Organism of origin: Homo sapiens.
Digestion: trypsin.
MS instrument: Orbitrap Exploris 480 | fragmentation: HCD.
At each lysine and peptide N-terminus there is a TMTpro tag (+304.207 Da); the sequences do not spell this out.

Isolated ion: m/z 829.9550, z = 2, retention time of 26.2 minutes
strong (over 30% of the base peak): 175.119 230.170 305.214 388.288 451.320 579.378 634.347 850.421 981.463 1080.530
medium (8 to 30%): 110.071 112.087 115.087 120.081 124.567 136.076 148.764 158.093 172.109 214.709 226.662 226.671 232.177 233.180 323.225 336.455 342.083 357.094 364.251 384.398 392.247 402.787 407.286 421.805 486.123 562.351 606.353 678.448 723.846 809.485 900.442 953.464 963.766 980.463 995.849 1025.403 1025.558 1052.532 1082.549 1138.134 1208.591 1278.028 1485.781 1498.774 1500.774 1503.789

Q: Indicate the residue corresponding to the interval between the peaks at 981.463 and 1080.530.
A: The peaks are 99.067 apart, matching valine (V) with residue mass 99.068.

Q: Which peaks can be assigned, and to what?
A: [(305.214, "whole tag"), (364.251, "a1"), (392.247, "b1"), (451.320, "y1"), (562.351, "y2-NH3"), (579.378, "y2"), (606.353, "a3"), (634.347, "b3"), (678.448, "y3"), (809.485, "y4"), (850.421, "b5"), (953.464, "a6"), (981.463, "b6"), (1025.558, "y6"), (1052.532, "a7"), (1080.530, "b7"), (1208.591, "b8")]

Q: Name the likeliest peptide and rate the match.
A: SQNTDMVQK
Est. probability: 99%

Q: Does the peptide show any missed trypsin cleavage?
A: Missed sites: 0.